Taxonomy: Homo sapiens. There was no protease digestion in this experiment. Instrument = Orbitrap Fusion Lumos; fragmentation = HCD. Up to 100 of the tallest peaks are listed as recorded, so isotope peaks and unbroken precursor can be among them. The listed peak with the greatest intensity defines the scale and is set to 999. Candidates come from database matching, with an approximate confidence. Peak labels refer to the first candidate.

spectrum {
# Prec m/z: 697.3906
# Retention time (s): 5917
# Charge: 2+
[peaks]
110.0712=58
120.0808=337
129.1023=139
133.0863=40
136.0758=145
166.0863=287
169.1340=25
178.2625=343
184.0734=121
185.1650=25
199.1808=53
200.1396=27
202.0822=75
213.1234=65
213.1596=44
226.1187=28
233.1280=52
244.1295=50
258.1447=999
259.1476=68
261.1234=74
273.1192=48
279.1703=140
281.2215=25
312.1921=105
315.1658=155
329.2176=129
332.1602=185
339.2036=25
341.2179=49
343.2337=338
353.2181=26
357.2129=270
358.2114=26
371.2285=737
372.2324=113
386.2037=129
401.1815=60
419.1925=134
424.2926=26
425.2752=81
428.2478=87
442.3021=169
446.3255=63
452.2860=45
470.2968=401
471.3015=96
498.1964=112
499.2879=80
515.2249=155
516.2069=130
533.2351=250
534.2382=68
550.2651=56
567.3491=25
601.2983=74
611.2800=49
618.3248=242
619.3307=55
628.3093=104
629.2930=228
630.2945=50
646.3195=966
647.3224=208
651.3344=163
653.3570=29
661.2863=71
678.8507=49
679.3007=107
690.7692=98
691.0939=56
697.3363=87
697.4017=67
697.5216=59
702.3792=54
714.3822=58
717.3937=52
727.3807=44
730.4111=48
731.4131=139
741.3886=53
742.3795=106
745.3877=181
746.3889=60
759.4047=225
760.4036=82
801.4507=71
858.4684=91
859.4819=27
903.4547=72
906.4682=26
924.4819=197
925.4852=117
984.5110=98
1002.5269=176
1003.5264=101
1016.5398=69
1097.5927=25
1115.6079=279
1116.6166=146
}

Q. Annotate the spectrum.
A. immonium F (120.0808), immonium Y (136.0758), y1 (166.0863), b3 (258.1447), b3+i (259.1476), internal-ASN (273.1192), y2 (279.1703), internal-SNL (315.1658), internal-PYA (332.1602), internal-NLI (341.2179), a4 (343.2337), b4-H2O (353.2181), b4 (371.2285), b4+i (372.2324), internal-ASNL (386.2037), internal-PYAS (419.1925), internal-SNLI (428.2478), a5 (442.3021), b5-H2O (452.2860), b5 (470.2968), b5+i (471.3015), internal-PYASN (533.2351), internal-PYASN+i (534.2382), b6 (567.3491), internal-PYASNL (646.3195), internal-PYASNL+i (647.3224), b7 (730.4111), b8 (801.4507), y8-H2O (906.4682), y8 (924.4819), y8+i (925.4852), b10-H2O (984.5110), b10 (1002.5269), b10+i (1003.5264), b11-H2O (1097.5927), b11 (1115.6079), b11+i (1116.6166)

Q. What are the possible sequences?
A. SGLIVPYASNLIF [high, 99%]

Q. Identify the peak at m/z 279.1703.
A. It is y2 at m/z 279.1703: the last 2 residues (IF), charge 1+.